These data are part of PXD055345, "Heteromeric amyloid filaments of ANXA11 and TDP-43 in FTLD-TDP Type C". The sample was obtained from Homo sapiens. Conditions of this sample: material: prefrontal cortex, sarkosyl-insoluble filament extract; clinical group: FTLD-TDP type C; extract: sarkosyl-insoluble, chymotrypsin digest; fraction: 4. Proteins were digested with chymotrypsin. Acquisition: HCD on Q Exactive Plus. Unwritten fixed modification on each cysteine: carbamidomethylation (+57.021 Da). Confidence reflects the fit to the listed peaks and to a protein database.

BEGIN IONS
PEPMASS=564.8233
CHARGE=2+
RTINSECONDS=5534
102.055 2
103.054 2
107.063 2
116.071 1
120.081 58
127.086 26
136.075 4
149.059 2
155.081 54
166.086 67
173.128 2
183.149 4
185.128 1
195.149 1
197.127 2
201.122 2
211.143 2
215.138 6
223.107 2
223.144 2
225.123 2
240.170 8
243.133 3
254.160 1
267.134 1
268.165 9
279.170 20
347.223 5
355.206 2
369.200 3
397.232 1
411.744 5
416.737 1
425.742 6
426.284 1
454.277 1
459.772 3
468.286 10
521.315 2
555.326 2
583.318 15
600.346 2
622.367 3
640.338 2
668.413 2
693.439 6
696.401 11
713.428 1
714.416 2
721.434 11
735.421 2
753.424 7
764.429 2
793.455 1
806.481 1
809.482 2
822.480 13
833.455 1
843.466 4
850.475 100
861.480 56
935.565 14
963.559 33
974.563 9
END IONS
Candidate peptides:
1. GPLPRTVELF (0.99)
Mods: none; Calculated mass: 1127.6339 Da; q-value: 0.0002; Organism: Homo sapiens; Residues whose order the peaks leave open: G1-P2
Interpreted peaks:
mz,ion
102.06,E immonium
120.08,F immonium
127.09,a2
155.08,b2
166.09,y1
173.13,int. TV-CO
183.15,int. PL-CO
201.12,int. TV
211.14,int. PL
215.14,int. EL-CO
225.12,int. EL-H2O
240.17,a3
243.13,int. EL
254.16,int. PR
268.17,b3
279.17,y2
355.21,int. PRT
416.74,b8-H2O++
425.74,b8++
454.28,int. PRTV
521.32,b5
583.32,int. PRTVE
622.37,b6
693.44,a7
696.40,int. PRTVEL
721.43,b7
764.43,y6
822.48,a8
833.46,b8-NH3
843.47,y7-H2O
850.48,b8
861.48,y7
935.57,a9
963.56,b9
974.56,y8